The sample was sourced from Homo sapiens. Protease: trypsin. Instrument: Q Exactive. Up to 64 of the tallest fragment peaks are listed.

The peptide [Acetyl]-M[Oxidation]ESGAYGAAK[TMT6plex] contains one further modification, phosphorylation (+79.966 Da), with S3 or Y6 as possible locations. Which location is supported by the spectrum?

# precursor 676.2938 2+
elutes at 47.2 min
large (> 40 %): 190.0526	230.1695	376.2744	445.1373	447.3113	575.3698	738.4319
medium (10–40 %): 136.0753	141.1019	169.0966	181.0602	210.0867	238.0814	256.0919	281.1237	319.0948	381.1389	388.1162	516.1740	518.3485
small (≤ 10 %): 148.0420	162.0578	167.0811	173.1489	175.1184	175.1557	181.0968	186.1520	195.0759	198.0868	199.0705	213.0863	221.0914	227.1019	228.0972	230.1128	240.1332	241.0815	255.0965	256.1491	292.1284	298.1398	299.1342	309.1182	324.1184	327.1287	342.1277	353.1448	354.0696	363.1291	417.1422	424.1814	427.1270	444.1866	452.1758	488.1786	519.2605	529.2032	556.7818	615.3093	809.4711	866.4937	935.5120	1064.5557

Checked against y(5) at 738.4319, y(6) at 809.4711 and y(7) at 866.4937: S3 fits, no fit for Y6. The modification resides on S3; written in full, [Acetyl]-M[Oxidation]ES[Phospho]GAYGAAK[TMT6plex].

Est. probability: 99%
Fragment assignments: Imm-Y 136.0753 | a(1) 162.0578 | b(1) 190.0526 | internal YG 221.0914 | intact tag 230.1695 | b(2)-CH4SO 255.0965 | internal GAY 292.1284 | b(2) 319.0948 | internal ES[Phospho]G 354.0696 | y(1) 376.2744 | b(3)-H3PO4 388.1162 | b(4)-H3PO4 445.1373 | y(2) 447.3113 | b(5)-H3PO4 516.1740 | y(3) 518.3485 | y(4) 575.3698 | y(5) 738.4319 | y(6) 809.4711 | y(7) 866.4937 | y(8)-H3PO4 935.5120 | y(9)-H3PO4 1064.5557